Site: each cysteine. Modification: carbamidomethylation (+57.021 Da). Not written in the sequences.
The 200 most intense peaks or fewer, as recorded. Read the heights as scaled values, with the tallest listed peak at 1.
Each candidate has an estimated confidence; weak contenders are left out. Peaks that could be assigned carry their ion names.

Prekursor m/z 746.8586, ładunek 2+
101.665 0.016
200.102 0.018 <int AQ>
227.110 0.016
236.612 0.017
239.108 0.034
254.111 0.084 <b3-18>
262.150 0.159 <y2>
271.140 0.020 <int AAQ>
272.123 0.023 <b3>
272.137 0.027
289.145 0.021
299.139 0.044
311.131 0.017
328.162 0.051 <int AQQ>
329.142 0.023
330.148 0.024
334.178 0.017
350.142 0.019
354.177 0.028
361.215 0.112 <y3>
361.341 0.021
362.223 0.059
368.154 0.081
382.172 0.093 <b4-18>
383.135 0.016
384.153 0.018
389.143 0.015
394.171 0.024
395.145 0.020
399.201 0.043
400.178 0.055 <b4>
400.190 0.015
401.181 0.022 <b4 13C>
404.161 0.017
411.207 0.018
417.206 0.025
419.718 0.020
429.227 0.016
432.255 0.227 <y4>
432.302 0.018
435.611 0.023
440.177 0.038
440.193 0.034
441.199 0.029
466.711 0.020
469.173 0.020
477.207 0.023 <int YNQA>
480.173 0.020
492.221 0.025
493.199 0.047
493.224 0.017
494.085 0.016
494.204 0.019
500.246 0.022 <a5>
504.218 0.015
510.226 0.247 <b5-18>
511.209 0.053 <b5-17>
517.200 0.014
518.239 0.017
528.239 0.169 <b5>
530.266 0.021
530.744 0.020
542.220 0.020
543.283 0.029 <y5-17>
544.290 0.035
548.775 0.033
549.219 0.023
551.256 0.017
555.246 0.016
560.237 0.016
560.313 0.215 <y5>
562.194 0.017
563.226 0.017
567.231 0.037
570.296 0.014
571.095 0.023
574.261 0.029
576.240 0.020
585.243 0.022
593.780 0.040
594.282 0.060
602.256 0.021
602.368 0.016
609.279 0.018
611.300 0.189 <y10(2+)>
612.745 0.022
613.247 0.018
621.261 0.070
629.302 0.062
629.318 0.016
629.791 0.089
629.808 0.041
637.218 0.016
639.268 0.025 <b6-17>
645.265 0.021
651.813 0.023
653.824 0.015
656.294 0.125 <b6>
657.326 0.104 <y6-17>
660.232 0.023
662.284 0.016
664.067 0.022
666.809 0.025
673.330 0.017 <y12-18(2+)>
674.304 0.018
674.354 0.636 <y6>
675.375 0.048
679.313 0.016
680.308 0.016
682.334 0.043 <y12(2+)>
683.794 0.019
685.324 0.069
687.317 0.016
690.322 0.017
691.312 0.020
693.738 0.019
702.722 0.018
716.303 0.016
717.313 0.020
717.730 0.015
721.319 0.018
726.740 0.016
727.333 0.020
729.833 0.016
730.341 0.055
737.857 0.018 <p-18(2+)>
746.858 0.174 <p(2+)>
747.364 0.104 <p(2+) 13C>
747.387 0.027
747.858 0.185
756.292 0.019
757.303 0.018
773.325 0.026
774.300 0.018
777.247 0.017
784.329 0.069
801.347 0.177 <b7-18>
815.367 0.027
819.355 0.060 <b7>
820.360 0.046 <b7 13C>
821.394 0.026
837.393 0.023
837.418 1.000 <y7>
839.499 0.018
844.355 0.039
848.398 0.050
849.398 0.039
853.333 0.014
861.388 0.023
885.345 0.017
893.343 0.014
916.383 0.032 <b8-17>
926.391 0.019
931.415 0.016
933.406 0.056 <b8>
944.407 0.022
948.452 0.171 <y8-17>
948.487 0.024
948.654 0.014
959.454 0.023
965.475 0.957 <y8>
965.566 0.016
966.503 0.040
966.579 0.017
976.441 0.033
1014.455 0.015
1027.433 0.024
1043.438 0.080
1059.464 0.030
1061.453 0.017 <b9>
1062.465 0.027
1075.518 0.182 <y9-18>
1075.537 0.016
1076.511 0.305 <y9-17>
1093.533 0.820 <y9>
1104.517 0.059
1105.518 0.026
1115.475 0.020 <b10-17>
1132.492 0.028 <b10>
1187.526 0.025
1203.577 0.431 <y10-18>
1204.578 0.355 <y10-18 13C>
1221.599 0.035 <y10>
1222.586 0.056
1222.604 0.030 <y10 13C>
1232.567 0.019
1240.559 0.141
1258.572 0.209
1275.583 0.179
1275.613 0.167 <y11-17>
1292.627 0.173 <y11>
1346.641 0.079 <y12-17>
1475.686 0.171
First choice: EAAQQQYNQAVSR
Assignment confidence: 99%
Modifications: none; Molecular formula: C61H97N21O23; Error: -2.7 ppm; Intensity explained: 64%; Order not shown by the fragments: S12-R13

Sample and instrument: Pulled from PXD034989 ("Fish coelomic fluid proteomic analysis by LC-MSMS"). Digestion protease: trypsin. Spectra from timsTOF Pro.